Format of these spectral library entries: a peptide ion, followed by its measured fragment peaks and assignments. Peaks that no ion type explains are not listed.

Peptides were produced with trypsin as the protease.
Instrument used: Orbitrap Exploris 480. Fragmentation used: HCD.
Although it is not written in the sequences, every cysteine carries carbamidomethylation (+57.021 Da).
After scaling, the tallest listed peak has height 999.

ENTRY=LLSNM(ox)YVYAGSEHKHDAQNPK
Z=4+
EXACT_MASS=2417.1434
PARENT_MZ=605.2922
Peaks
[110.071, 93] (immonium H)
[129.102, 347] (y1-H2O+)
[130.086, 72] (y1-NH3+)
[136.075, 999] (immonium Y)
[147.112, 195] (y1+)
[199.180, 349] (a2+)
[202.082, 51] (int SN)
[207.112, 151] (int YA-CO)
[227.175, 123] (b2+)
[235.107, 84] (int YA)
[244.165, 146] (y2+)
[349.117, 81] (int SNM(ox))
[512.178, 47] (int SNM(ox)Y)
[527.916, 55] (y14+++)
[537.776, 61] (y9++)
[547.287, 68] (a5+)
[557.304, 73] (y5+)
[575.284, 134] (b5+)
[665.316, 48] (y12-H2O++)
[672.332, 51] (y6+)
[674.323, 426] (y12++)
[709.842, 478] (y13++)
[720.337, 48] (b6-H2O+)
[738.350, 104] (b6+)
[782.370, 55] (y14-H2O++)
[782.866, 73] (y14-NH3++)
[791.373, 901] (y14++)
[809.395, 162] (y7+)
[837.415, 74] (b7+)
[840.906, 223] (y15++)
[922.440, 188] (y16++)
Match confidence: firm, 99%

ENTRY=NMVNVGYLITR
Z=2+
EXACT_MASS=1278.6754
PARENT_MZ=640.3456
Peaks
[104.053, 124] (immonium M)
[129.102, 240] (int VG-CO)
[136.075, 709] (immonium Y)
[157.097, 75] (int VG)
[175.119, 155] (y1+)
[214.118, 104] (int VN)
[215.139, 131] (int IT)
[218.095, 510] (a2+)
[246.090, 499] (b2+)
[276.167, 69] (y2+)
[345.158, 294] (b3+)
[459.200, 79] (b4+)
[502.338, 68] (y4+)
[665.401, 81] (y5+)
[722.418, 742] (y6+)
[821.488, 265] (y7+)
[935.529, 999] (y8+)
[1034.596, 620] (y9+)
Match confidence: firm, 99%

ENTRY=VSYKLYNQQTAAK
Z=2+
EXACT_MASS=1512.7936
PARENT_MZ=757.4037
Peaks
[129.102, 999] (y1-H2O+)
[130.086, 81] (y1-NH3+)
[136.075, 480] (immonium Y)
[147.112, 224] (y1+)
[159.113, 68] (a2+)
[169.097, 32] (b2-H2O+)
[187.107, 105] (b2+)
[200.139, 34] (y2-H2O+)
[218.149, 195] (y2+)
[289.186, 135] (y3+)
[292.165, 334] (int YK)
[332.159, 175] (b3-H2O+)
[379.196, 72] (int SYK)
[390.234, 149] (y4+)
[478.265, 118] (b4+)
[492.282, 47] (int SYKL)
[500.282, 161] (y5-H2O+)
[518.294, 75] (y5+)
[573.338, 125] (b5-H2O+)
[574.325, 39] (b5-NH3+)
[582.821, 322] (y10++)
[591.350, 311] (b5+)
[604.308, 55] (b10-H2O++)
[613.315, 43] (b10++)
[646.350, 92] (y6+)
[664.352, 308] (y11++)
[707.868, 284] (y12++)
[748.395, 211] (p-H2O++)
[748.894, 249] (p-NH3++)
[754.411, 118] (b6+)
[760.393, 329] (y7+)
[868.455, 45] (b7+)
[906.429, 39] (y8-NH3+)
[923.456, 900] (y8+)
[996.513, 49] (b8+)
[1018.534, 40] (y9-H2O+)
[1019.521, 50] (y9-NH3+)
[1036.540, 884] (y9+)
[1124.576, 40] (b9+)
[1164.634, 210] (y10+)
[1296.656, 43] (b11+)
[1327.697, 74] (y11+)
[1367.684, 57] (b12+)
Match confidence: firm, 99%

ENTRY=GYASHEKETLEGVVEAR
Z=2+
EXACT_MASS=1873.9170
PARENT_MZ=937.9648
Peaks
[110.071, 179] (immonium H)
[175.119, 156] (y1+)
[246.156, 510] (y2+)
[474.266, 176] (y4+)
[516.228, 210] (b5+)
[630.352, 342] (y6+)
[645.260, 593] (b6+)
[748.891, 456] (y13++)
[749.388, 475] (y13++ 13C)
[759.397, 236] (y7+)
[773.357, 266] (b7+)
[792.408, 999] (y14++)
[827.917, 220] (y15++)
[828.421, 294] (y15++ 13C)
[872.491, 199] (y8+)
[902.417, 124] (b8+)
[928.958, 557] (p-H2O++)
[929.461, 780] (p-NH3++)
[973.532, 408] (y9+)
[1102.568, 552] (y10+)
[1230.667, 699] (y11+)
[1245.567, 174] (b11+)
[1359.709, 574] (y12+)
[1496.777, 143] (y13+)
[1629.789, 159] (b15+)
Match confidence: firm, 99%

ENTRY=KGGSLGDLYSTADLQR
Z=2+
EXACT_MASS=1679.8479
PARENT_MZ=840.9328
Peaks
[101.107, 66] (a1+)
[136.075, 54] (immonium Y)
[175.119, 425] (y1+)
[186.123, 120] (b2+)
[243.145, 76] (b3+)
[286.147, 71] (y2-NH3+)
[303.175, 65] (y2+)
[312.166, 104] (b4-H2O+)
[315.166, 55] (int GGSL)
[330.177, 96] (b4+)
[415.265, 136] (a5+)
[416.261, 766] (y3+)
[425.250, 160] (b5-H2O+)
[443.261, 224] (b5+)
[500.283, 122] (b6+)
[531.286, 111] (y4+)
[597.298, 72] (b7-H2O+)
[598.284, 53] (b7-NH3+)
[602.325, 125] (y5+)
[615.308, 604] (b7+)
[703.371, 202] (y6+)
[728.392, 254] (b8+)
[776.888, 72] (y15++)
[790.403, 673] (y7+)
[831.926, 777] (p-H2O++)
[832.423, 999] (p-NH3++)
[891.454, 274] (b9+)
[953.466, 748] (y8+)
[978.488, 75] (b10+)
[1066.551, 831] (y9+)
[1079.527, 64] (b11+)
[1150.579, 66] (b12+)
[1181.577, 313] (y10+)
[1238.599, 964] (y11+)
[1265.599, 512] (b13+)
[1351.681, 280] (y12+)
[1378.682, 63] (b14+)
[1438.715, 140] (y13+)
[1495.732, 163] (y14+)
[1506.752, 83] (b15+)
[1552.755, 567] (y15+)
Match confidence: firm, 99%